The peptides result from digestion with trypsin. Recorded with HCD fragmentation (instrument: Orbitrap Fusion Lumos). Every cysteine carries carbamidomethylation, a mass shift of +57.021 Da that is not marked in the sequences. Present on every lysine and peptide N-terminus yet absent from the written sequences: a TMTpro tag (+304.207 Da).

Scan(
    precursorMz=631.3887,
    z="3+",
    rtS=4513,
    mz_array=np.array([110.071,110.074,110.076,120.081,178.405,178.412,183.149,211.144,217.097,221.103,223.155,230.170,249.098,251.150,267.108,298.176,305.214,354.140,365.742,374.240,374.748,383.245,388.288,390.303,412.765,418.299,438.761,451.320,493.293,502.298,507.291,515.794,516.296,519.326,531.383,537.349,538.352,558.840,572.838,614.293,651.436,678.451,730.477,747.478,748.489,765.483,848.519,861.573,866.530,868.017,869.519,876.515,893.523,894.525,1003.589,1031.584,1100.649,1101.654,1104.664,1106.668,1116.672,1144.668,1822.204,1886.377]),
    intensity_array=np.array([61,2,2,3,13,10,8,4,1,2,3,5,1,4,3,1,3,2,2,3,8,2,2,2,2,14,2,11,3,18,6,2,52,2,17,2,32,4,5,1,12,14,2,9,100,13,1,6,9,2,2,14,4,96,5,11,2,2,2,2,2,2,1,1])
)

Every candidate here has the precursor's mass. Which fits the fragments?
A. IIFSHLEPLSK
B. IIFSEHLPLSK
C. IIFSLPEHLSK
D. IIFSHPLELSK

Select B (IIFSEHLPLSK).

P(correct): 0.99
Annotation: 451.320 y1 +K, 538.352 y2 +S, 651.436 y3 +L, 748.489 y4 +P, 374.748 y4++, 861.573 y5 +L, 418.299 b1 +I, 531.383 b2 +I, 678.451 b3 +F, 765.483 b4 +S, 894.525 b5 +E, 1031.584 b6 +H, 516.296 b6++, 1144.668 b7 +L, 572.838 b7++, 730.477 y4-H2O, 365.742 y4-H2O++, 747.478 b4-H2O, 876.515 b5-H2O, 507.291 b6-H2O++, 390.303 a1, 866.530 a5, 1003.589 a6, 1116.672 a7, 183.149 LP-CO internal, 211.144 LP internal, 223.155 HL-CO internal, 249.098 EH-H2O internal, 251.150 HL internal, 267.108 EH internal, 298.176 PLS internal, 354.140 SEH internal, 110.071 H immonium, 120.081 F immonium, 305.214 whole tag